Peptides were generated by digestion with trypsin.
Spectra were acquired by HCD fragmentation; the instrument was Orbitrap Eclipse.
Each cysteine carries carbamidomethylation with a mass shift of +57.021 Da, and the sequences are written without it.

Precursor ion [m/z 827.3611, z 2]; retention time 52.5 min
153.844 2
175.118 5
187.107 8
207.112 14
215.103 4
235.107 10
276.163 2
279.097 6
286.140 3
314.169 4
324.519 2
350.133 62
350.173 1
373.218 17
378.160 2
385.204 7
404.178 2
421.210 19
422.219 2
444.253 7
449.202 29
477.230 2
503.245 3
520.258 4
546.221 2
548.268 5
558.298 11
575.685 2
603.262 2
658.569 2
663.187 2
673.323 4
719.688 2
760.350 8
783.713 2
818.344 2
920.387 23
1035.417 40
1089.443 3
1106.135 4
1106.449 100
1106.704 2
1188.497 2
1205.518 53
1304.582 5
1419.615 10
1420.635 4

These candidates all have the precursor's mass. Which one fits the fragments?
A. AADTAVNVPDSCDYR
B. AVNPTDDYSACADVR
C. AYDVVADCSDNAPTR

Choose C, AYDVVADCSDNAPTR. Matched b and y ion counts: 1 for A, 1 for B and 18 for C.

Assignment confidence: 0.99
Annotation: y1 = 175.118 | int(DV-CO) = 187.107 | a2 = 207.112 | int(DV) = 215.103 | b2 = 235.107 | y2 = 276.163 | int(YD) = 279.097 | int(VAD) = 286.140 | int(DVV) = 314.169 | b3 = 350.133 | y3 = 373.218 | int(DVVA) = 385.204 | a4 = 421.210 | y4 = 444.253 | b4 = 449.202 | int(YDVV) = 477.230 | b5 = 548.268 | y5 = 558.298 | y11^2 = 603.262 | y6 = 673.323 | y7 = 760.350 | y8 = 920.387 | y9 = 1035.417 | y10 = 1106.449 | y11-NH3 = 1188.497 | y11 = 1205.518 | y12 = 1304.582 | y13 = 1419.615